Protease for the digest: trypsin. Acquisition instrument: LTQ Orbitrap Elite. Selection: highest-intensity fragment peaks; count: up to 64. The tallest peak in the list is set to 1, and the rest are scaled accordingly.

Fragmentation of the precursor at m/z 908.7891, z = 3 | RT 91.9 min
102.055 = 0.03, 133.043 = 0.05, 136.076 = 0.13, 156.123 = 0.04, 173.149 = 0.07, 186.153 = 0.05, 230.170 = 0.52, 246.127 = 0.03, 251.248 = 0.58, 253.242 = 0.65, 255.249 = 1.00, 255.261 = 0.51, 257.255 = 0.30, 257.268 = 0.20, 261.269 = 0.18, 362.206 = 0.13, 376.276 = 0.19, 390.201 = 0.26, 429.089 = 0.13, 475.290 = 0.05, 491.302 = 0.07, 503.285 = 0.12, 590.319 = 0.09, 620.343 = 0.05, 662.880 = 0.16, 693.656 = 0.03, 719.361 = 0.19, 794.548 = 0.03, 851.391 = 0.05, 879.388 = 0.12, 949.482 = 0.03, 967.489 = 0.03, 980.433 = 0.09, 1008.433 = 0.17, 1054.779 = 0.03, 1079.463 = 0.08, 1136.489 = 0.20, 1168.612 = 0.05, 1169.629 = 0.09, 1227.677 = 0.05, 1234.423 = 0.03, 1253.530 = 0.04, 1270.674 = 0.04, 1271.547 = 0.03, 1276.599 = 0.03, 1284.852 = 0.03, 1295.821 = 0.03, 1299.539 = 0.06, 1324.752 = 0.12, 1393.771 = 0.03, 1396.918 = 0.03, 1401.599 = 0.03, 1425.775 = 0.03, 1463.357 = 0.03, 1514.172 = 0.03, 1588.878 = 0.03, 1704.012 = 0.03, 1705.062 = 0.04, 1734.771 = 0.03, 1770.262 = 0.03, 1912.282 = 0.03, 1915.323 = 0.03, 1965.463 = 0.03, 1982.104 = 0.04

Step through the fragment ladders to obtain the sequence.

From precursor m/z 908.7891 and charge 3+, the neutral mass comes to 2723.345 Da.

Start at 19.018 (water plus a proton) and follow the y series from the C-terminus:
y1 376.276: +357.258 = K(+229.16)
y2 491.302: +115.026 = D
y3 620.343: +129.041 = E
y(n) 1324.752: +704.409 = residues not identified by this step
y(n) 1588.878: +264.126 = a gap, perhaps T + Y
MH+ minus the last y ion: 1135.47 = residues not identified by this step

Reading the b ions from the N-terminus, with a proton (1.007) as the start:
b1 390.201: +389.194 = C(+57.02) with the terminal +229.16
b2 503.285: +113.084 = L/I
b3 590.319: +87.034 = S
b4 719.361: +129.042 = E
b5 879.388: +160.027 = C(+57.02)
b6 1008.433: +129.045 = E
b7 1079.463: +71.030 = A
b8 1136.489: +57.026 = G
b9 1299.539: +163.050 = Y

Given the precursor mass, the b ion at 1299.539 and the y ion at 1324.752 break bonds that are 101.07 apart: T

Partial sequence: (+229.16)-C(+57.02)LSEC(+57.02)EAGYT[704.409 Da]EDK(+229.16). Read L as L or I.

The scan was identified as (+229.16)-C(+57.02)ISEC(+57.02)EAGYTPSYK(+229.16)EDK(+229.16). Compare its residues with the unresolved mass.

Gap 704.409 -> PSYK(+229.16) (704.406)
Whole peptide: calculated 2723.339 Da, measured 2723.345.

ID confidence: secure
Fragment annotation:
imm. E: 102.06
imm. C(cam): 133.04
imm. Y: 136.08
intact tag: 230.17
a1: 362.21
y1: 376.28
b1: 390.20
a2: 475.29
y2: 491.30
b2: 503.29
b3: 590.32
y3: 620.34
y7^2+: 662.88
b4: 719.36
a5: 851.39
b5: 879.39
PSYK(+229.16)ED internal: 949.48
a6: 980.43
b6: 1008.43
b7: 1079.46
b8: 1136.49
b9: 1299.54
y7: 1324.75
y9: 1588.88